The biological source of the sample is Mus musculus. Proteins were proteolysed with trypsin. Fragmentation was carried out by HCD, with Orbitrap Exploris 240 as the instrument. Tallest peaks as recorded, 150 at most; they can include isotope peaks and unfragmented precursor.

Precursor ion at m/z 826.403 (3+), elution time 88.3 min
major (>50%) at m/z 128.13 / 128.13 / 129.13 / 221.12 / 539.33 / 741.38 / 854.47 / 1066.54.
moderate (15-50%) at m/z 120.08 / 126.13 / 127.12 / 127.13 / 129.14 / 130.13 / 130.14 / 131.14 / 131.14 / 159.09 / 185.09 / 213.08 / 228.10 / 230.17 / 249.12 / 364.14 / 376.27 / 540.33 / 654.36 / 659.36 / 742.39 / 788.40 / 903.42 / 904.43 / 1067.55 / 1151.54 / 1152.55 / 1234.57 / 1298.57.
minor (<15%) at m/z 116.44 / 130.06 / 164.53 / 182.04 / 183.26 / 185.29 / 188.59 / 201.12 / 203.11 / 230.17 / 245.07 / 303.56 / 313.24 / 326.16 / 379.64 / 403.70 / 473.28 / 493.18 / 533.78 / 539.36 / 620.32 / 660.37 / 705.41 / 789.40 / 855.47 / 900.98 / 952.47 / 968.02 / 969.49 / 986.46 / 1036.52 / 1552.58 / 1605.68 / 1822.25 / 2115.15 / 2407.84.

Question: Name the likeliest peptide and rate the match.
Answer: {"TFDEWK(tmt)DM(ox)IPDLSDYK(tmt)": 0.99}

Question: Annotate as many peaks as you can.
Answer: 376.27 = y1 +K(tmt) | 539.33 = y2 +Y | 654.36 = y3 +D | 741.38 = y4 +S | 854.47 = y5 +L | 969.49 = y6 +D | 1066.54 = y7 +P | 533.78 = y7 2+ | 249.12 = b2 +TF | 364.14 = b3 +D | 493.18 = b4 +E | 1036.52 = b6 +WK(tmt) | 1151.54 = b7 +D | 1298.57 = b8 +M(ox) | 952.47 = y6-NH3 | 1234.57 = b8-CH4SO | 903.42 = b13-H2O 2+ | 221.12 = a2 | 185.09 = internal PD-CO | 201.12 = internal LS | 213.08 = internal PD | 245.07 = internal DE | 326.16 = internal IPD | 473.28 = internal K(tmt)D | 620.32 = internal K(tmt)DM(ox) | 659.36 = internal WK(tmt)D | 788.40 = internal DEWK(tmt) | 120.08 = immonium F | 159.09 = immonium W | 230.17 = cleaved tag | 126.13 = tag reporter | 127.12 = tag reporter | 127.13 = tag reporter | 128.13 = tag reporter | 128.13 = tag reporter | 129.13 = tag reporter | 129.14 = tag reporter | 130.13 = tag reporter | 130.14 = tag reporter | 131.14 = tag reporter | 131.14 = tag reporter | 540.33 = y2 isotope | 660.37 = internal WK(tmt)D isotope | 742.39 = y4 isotope | 789.40 = internal DEWK(tmt) isotope | 855.47 = y5 isotope | 1067.55 = y7 isotope | 1152.55 = b7 isotope

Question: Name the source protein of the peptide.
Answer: Dynamin-like GTPase OPA1, mitochondrial (Opa1, P58281), residues 118 to 133; number of other genes with the same peptide: 1.

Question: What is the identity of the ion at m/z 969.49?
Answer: The peak at m/z 969.49 is the ion y6, which here means the last 6 residues (DLSDYK), charge 1+.